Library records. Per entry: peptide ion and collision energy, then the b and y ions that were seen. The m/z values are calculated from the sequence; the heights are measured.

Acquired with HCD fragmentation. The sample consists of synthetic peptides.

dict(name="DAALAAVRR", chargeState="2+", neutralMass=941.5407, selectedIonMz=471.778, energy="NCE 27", peakList=[(768.436, 0.087, "b8"), (756.484, 0.011, "y7"), (685.447, 0.029, "y6"), (612.335, 0.004, "b7"), (572.363, 0.106, "y5"), (513.267, 0.016, "b6"), (501.326, 0.065, "y4"), (442.230, 0.029, "b5"), (430.288, 0.028, "y3"), (414.264, 1.000, "y8^2"), (378.746, 0.126, "y7^2"), (371.193, 0.067, "b4"), (343.227, 0.065, "y6^2"), (331.220, 0.016, "y2"), (286.685, 0.029, "y5^2"), (258.108, 0.271, "b3"), (251.166, 0.007, "y4^2"), (187.071, 0.133, "b2"), (175.119, 0.214, "y1")])

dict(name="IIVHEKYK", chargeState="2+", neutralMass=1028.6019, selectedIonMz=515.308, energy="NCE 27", peakList=[(916.525, 0.078, "y7"), (883.504, 0.106, "b7"), (803.441, 1.000, "y6"), (720.440, 0.125, "b6"), (704.373, 0.537, "y5"), (592.345, 0.109, "b5"), (567.314, 0.190, "y4"), (463.303, 0.107, "b4"), (458.766, 0.326, "y7^2"), (438.271, 0.087, "y3"), (402.224, 0.802, "y6^2"), (352.690, 0.176, "y5^2"), (326.244, 0.089, "b3"), (310.176, 0.135, "y2"), (227.175, 0.705, "b2"), (147.113, 0.136, "y1")])

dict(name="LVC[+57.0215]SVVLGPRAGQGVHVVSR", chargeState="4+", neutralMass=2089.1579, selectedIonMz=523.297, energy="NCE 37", peakList=[(939.510, 0.123, "y18^2"), (859.495, 0.431, "y17^2"), (815.979, 0.506, "y16^2"), (766.444, 0.875, "y15^2"), (716.910, 1.000, "y14^2"), (660.368, 0.813, "y13^2"), (631.857, 0.107, "y12^2"), (597.347, 0.180, "y5"), (511.299, 0.160, "y15^3"), (460.288, 0.227, "y4"), (361.219, 0.097, "y3"), (299.177, 0.173, "y5^2"), (213.160, 0.264, "b2"), (175.119, 0.216, "y1")])